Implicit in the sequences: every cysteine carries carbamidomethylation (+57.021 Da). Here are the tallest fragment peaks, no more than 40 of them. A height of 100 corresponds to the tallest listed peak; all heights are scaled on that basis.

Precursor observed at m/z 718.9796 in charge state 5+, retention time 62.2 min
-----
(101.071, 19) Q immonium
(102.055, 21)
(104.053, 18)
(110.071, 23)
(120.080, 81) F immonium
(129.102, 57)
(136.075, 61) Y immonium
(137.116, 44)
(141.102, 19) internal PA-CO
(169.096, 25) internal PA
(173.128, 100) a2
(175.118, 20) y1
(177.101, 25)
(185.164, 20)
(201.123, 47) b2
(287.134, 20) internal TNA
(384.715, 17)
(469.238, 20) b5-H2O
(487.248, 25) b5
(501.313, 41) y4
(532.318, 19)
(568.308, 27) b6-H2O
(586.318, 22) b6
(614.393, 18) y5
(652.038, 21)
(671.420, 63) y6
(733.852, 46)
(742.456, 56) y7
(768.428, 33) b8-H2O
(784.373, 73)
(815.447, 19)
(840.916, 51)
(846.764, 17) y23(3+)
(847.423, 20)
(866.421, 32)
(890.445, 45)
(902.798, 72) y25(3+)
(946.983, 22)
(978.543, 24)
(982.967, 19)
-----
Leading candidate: TVTNAVVTVPAYFNDSQRQATKDAGTIAGLNVLR - good
Chemical formula: C156H256N46O51 | Calculated monoisotopic mass: 3589.8853 Da | Error: -6.6 ppm | Explained intensity: 56% | Bond coverage: 10 of 33 | Species: Homo sapiens | Precursor neutral mass: 3589.862 Da

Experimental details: The sample was taken from Homo sapiens. SILAC-labelled cell lysates mixed, limited proteolysis with proteinase K followed by trypsin (double digestion) or trypsin only (single digestion); bottom-up LC-MS/MS on a Q Exactive, three technical injections per biological replicate. The sample: material: cell lysate; method: SILAC, Q Exactive; silac pair: MCF-10A vs MCF-7. Proteolytic enzyme: trypsin. Fragmentation = HCD.